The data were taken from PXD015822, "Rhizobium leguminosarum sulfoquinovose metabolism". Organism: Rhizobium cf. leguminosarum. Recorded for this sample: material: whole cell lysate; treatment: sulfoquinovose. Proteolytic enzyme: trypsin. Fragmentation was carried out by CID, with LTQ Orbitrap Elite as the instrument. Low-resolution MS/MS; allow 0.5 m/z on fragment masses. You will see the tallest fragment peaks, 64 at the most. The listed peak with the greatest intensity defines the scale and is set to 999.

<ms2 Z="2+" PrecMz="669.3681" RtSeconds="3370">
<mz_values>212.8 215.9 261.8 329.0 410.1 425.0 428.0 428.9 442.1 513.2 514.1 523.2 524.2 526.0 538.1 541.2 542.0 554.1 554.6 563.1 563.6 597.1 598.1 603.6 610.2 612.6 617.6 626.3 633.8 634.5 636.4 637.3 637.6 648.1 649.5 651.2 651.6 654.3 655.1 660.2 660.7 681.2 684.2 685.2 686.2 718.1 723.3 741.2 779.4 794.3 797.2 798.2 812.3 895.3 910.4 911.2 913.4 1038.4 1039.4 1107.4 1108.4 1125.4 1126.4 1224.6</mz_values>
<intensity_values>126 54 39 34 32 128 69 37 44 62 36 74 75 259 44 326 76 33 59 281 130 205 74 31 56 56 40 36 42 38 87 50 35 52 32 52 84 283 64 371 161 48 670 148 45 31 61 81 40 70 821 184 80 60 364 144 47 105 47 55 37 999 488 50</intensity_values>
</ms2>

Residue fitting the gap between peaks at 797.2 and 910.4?
Subtraction gives 113.2, which matches the residue mass of leucine or isoleucine (L/I) (113.1).

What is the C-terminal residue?
Lysine, i.e. K.

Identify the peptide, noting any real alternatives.
#1 IVSQLISATYDK (secure, 99%)

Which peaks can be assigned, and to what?
- 212.8: b2
- 410.1: b4-H2O
- 425.0: y3
- 428.0: b4
- 513.2: a5
- 523.2: b5-H2O
- 524.2: b5-NH3
- 526.0: y4
- 541.2: b5
- 542.0: b5 iso1
- 563.1: y10++
- 597.1: y5
- 598.1: y5 iso1
- 626.3: a6
- 654.3: b6
- 655.1: b6 iso1
- 660.2: prec-H2O++
- 684.2: y6
- 685.2: y6 iso1
- 723.3: b7-H2O
- 741.2: b7
- 794.3: b8-H2O
- 797.2: y7
- 798.2: y7 iso1
- 812.3: b8
- 895.3: b9-H2O
- 910.4: y8
- 911.2: y8 iso1
- 913.4: b9
- 1038.4: y9
- 1039.4: y9 iso1
- 1107.4: y10-H2O
- 1125.4: y10
- 1126.4: y10 iso1
- 1224.6: y11